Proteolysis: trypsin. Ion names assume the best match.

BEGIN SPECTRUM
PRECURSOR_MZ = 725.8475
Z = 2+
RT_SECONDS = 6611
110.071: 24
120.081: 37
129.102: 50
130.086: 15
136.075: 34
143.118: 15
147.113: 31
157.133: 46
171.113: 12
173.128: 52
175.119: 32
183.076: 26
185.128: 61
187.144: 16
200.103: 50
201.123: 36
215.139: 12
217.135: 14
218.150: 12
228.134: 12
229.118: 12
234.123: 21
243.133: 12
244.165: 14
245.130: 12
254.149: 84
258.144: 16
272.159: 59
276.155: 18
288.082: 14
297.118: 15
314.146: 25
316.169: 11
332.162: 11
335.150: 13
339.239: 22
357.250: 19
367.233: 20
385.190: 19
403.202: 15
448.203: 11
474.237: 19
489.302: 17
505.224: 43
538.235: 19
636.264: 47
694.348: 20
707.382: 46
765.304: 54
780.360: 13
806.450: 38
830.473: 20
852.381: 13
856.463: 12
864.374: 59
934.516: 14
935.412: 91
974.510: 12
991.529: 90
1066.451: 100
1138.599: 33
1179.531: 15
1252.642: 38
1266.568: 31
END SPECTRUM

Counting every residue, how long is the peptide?
Length: 14 residues.

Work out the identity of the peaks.
147.113 y1 +K, 276.155 y2 +E, 448.203 y4 +GN[+0.9840], 505.224 y5 +G, 636.264 y6 +M, 765.304 y7 +E, 864.374 y8 +V, 935.412 y9 +A, 1266.568 y12 +AIM[+15.9949], 185.128 b2 +LA, 129.102 y1-H2O, 130.086 y1-NH3, 258.144 y2-H2O, 157.133 a2, 332.162 int(AIM[+15.9949]), 403.202 int(AAIM[+15.9949])

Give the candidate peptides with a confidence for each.
1. LAAIM[+15.9949]AVEMGGN[+0.9840]EK 98%

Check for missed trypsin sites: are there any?
No missed cleavages.

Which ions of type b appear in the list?
b2.